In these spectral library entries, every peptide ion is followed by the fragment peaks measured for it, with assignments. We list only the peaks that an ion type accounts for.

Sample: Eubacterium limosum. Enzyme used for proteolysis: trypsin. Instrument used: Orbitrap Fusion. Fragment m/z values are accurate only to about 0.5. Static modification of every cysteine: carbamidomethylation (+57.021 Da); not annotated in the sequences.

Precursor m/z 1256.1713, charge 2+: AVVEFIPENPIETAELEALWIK
446.47;2% <y3>|546.38;6% <b5>|630.47;3% <y5>|631.43;4% <a6>|659.40;21% <b6>|660.41;7% <b6+i>|759.47;3% <y6>|927.18;7% <y16(2+)>
982.61;2% <b9-NH3>|999.56;2% <b9>|1121.75;4% <y19(2+)>|1171.32;3% <y20(2+)>|1173.68;4% <y10>|1174.69;2% <y10+i>|1302.79;2% <y11>|1303.70;2% <y11+i>
1338.80;2% <b12>|1339.82;1% <b12+i>|1512.87;12% <y13>|1513.90;10% <y13+i>|1626.96;3% <y14>|1752.93;4% <b16>|1753.92;2% <b16+i>|1755.99;2% <y15>
1835.12;2% <y16-H2O>|1836.02;3% <y16-NH3>|1837.20;2% <y16-NH3+i>|1853.01;100% <y16>|1853.98;97% <y16+i>|1882.01;3% <b17>|1882.92;2% <b17+i>|1966.09;3% <y17>
1967.20;4% <y17+i>
Match confidence: very strong, 99%

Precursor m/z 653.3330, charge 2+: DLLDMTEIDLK
201.18;26% <a2>|229.09;23% <b2>|260.30;13% <y2>|342.23;22% <b3>|375.28;41% <y3>|376.41;4% <y3+i>|457.22;14% <b4>|458.31;5% <b4+i>
488.33;11% <y4>|489.17;3% <y4+i>|530.43;9% <y9-H2O(2+)>|539.47;31% <y9(2+)>|588.31;23% <b5>|600.36;4% <y5-NH3>|617.35;24% <y5>|618.22;13% <y5+i>
689.26;12% <b6>|690.45;4% <b6+i>|701.41;3% <y6-NH3>|718.45;46% <y6>|719.43;5% <y6+i>|800.46;9% <b7-H2O>|818.44;16% <b7>|819.48;7% <b7+i>
831.48;4% <y7-H2O>|849.33;33% <y7>|850.19;18% <y7+i>|913.55;8% <b8-H2O>|931.54;29% <b8>|932.49;10% <b8+i>|946.52;3% <y8-H2O>|964.61;100% <y8>
965.51;39% <y8+i>|1028.57;3% <b9-H2O>|1046.56;13% <b9>|1077.64;64% <y9>|1078.58;24% <y9+i>|1159.64;6% <b10>
Match confidence: very strong, 99%

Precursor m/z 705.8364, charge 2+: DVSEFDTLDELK
215.04;11% <b2>|260.18;6% <y2>|284.12;4% <b3-H2O>|302.13;6% <b3>|371.20;2% <y3-H2O>|389.21;7% <y3>|413.10;17% <b4-H2O>|414.05;2% <b4-H2O+i>
431.16;13% <b4>|432.24;2% <b4+i>|504.25;38% <y4>|505.22;7% <y4+i>|550.17;4% <a5>|560.13;9% <b5-H2O>|561.22;2% <b5-H2O+i>|578.16;20% <b5>
579.16;5% <b5+i>|589.85;11% <y10-H2O(2+)>|598.88;79% <y10(2+)>|617.42;10% <y5>|618.38;2% <y5+i>|675.29;3% <b6-H2O>|676.17;1% <b6-H2O+i>|693.27;11% <b6>
694.33;4% <b6+i>|696.99;61% <precursor-H2O(2+)>|718.38;20% <y6>|719.43;6% <y6+i>|794.39;7% <b7>|795.31;2% <b7+i>|815.35;2% <y7-H2O>|833.37;50% <y7>
834.34;16% <y7+i>|889.35;7% <b8-H2O>|890.41;4% <b8-H2O+i>|907.34;24% <b8>|908.33;9% <b8+i>|962.47;2% <y8-H2O>|980.43;74% <y8>|981.42;39% <y8+i>
1022.37;10% <b9>|1023.54;4% <b9+i>|1109.49;22% <y9>|1110.52;10% <y9+i>|1133.51;4% <b10-H2O>|1151.48;12% <b10>|1152.43;5% <b10+i>|1178.48;4% <y10-H2O>
1196.50;100% <y10>|1197.50;46% <y10+i>|1246.50;4% <b11-H2O>|1264.46;22% <b11>|1265.46;10% <b11+i>
Match confidence: very strong, 99%

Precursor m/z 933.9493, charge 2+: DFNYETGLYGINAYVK
377.18;5% <b3>|409.28;12% <y3>|480.45;5% <y4>|540.22;10% <b4>|594.38;38% <y5>|595.45;5% <y5+i>|669.38;15% <b5>|670.36;7% <b5+i>
707.46;11% <y6>|752.35;7% <b6-H2O>|764.45;100% <y7>|765.50;23% <y7+i>|770.47;14% <b6>|803.02;14% <y14(2+)>|809.35;8% <b7-H2O>|827.42;5% <b7>
876.61;28% <y15(2+)>|922.49;15% <b8-H2O>|924.90;26% <precursor-H2O(2+)>|927.58;39% <y8>|928.57;12% <y8+i>|940.48;5% <b8>|1040.63;10% <y9>|1041.65;7% <y9+i>
1085.58;16% <b9-H2O>|1086.49;22% <b9-NH3>|1097.66;34% <y10>|1098.72;17% <y10+i>|1103.50;43% <b9>|1104.62;21% <b9+i>|1160.56;11% <b10>|1161.67;5% <b10+i>
1198.72;42% <y11>|1199.67;20% <y11+i>|1255.62;6% <b11-H2O>|1256.60;8% <b11-NH3>|1273.65;22% <b11>|1274.71;13% <b11+i>|1327.85;28% <y12>|1328.81;7% <y12+i>
1387.74;7% <b12>|1458.69;18% <b13>|1459.50;6% <b13+i>|1490.89;13% <y13>|1621.86;10% <b14>|1622.84;6% <b14+i>|1703.77;6% <b15-NH3>|1720.91;19% <b15>
1721.96;12% <b15+i>
Match confidence: very strong, 99%

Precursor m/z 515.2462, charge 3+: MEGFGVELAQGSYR
305.74;10% <y5(2+)>|338.23;5% <y2>|341.20;6% <y6(2+)>|397.83;7% <y7(2+)>|425.18;8% <y3>|426.17;1% <y3+i>|432.30;28% <b8(2+)>|462.34;24% <y8(2+)>
467.83;100% <b9(2+)>|482.21;45% <y4>|483.28;12% <y4+i>|509.30;14% <precursor-H2O(3+)>|560.32;11% <b11(2+)>|603.91;7% <b12(2+)>|610.25;41% <y5>|611.28;11% <y5+i>
621.22;27% <b6>|622.25;7% <b6+i>|681.34;9% <y6>|682.33;2% <y6+i>|750.28;11% <b7>|751.24;5% <b7+i>|794.41;2% <y7>|863.32;11% <b8>
864.31;5% <b8+i>|934.33;6% <b9>|935.31;3% <b9+i>
Match confidence: very strong, 99%

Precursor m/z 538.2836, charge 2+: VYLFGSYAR
235.20;36% <a2>|263.11;58% <b2>|376.20;34% <b3>|377.39;7% <b3+i>|505.23;14% <b4-H2O>|523.26;49% <b4>|529.14;51% <precursor-H2O(2+)>|553.26;52% <y5>
554.20;15% <y5+i>|700.31;76% <y6>|701.31;32% <y6+i>|813.42;100% <y7>|814.38;43% <y7+i>
Match confidence: very strong, 99%